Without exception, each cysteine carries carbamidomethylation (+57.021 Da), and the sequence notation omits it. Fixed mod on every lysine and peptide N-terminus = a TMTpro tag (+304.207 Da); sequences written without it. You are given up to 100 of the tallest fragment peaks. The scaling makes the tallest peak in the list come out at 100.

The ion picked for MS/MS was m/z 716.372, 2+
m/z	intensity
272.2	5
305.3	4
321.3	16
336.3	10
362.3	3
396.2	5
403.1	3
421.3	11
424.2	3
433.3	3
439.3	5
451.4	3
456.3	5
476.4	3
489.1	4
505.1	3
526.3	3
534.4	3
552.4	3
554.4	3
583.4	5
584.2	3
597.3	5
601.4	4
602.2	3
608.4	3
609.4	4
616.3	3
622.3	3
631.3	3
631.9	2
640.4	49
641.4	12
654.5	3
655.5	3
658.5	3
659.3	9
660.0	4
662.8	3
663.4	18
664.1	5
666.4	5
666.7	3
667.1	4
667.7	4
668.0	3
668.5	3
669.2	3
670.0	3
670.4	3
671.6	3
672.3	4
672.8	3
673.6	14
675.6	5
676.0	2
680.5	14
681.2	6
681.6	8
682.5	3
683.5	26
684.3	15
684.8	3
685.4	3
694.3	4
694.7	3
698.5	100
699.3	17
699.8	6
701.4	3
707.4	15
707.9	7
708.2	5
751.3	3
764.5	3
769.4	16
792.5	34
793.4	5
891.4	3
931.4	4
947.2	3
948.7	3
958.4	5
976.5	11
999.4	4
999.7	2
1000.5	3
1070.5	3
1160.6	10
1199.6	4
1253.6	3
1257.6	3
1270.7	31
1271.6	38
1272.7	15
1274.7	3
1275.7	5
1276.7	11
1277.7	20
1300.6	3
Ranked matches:
1) GATEEPSPPSR (prob. 0.98)
Modifications: only the fixed ones
Molecular formula: C54[13C]7H99N15[15N]2O22
Theoretical neutral mass: 1430.7326 Da
Explained intensity: 25%
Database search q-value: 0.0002
From protein: Pappalysin-1 (PAPPA, Q13219)
Organism: Homo sapiens
Residues the ladder does not order: P6-S7, P8-S10
Matched peaks:
- 456.3: y4
- 640.4: y6
- 769.4: y7
- 1070.5: y10
- 362.3: b1
- 433.3: b2
- 534.4: b3
- 663.4: b4
- 792.5: b5
- 976.5: b7
- 1257.6: b10
- 439.3: y4-NH3
- 526.3: y5-NH3
- 958.4: b7-H2O
- 764.5: a5
- 707.4: prec-H2O^2
- 641.4: y6 M+1
- 793.4: b5 M+1

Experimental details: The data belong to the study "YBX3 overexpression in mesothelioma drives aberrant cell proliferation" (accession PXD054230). This sample is of Homo sapiens origin. Conditions of this sample: material: cultured cells; extract: OOPS interface (RNA-bound proteins); mixed conditions: mesothelioma patient-derived cell lines 7T, 8T, 13T and healthy primary control cells. Proteins were cut into peptides with trypsin. Peptides were fragmented with CID and the spectra were recorded on Orbitrap Fusion Lumos. The fragment scans are low resolution (about ±0.5 m/z).